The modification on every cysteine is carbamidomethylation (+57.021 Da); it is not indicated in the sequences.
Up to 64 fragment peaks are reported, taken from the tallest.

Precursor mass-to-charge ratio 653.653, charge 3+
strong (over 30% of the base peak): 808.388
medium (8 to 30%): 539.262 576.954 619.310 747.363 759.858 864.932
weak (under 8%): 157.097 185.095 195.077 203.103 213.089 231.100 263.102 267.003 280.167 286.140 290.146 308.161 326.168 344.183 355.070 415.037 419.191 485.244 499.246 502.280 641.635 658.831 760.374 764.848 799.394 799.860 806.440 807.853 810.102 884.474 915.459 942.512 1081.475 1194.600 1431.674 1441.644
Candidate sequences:
1. ETLPSDGRENLQSIEDR 0.99
Mods: none
Formula: C79H131N25O33
Calculated mass: 1957.9341 Da
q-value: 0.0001
Observed mass: 1957.937 Da
Order not shown by the fragments: G7-L11, S13-I14, D16-R17
Fragment annotation:
mz,ion
290.15,y2
419.19,y3
619.31,y5
747.36,y6
658.83,y11++
1431.67,y12
759.86,y13++
808.39,y14++
539.26,y14+++
864.93,y15++
576.95,y15+++
915.46,y16++
231.10,b2
344.18,b3
799.39,y14-H2O++
213.09,b2-H2O
326.17,b3-H2O
1081.48,b10-H2O
203.10,a2

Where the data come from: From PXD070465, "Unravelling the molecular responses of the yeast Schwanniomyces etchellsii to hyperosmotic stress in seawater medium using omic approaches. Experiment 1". The sample: organism: Schwanniomyces etchellsii; strain: CECT 11406; material: yeast cells. The sample was digested using trypsin. Measurements were performed with TripleTOF 6600+ as the instrument.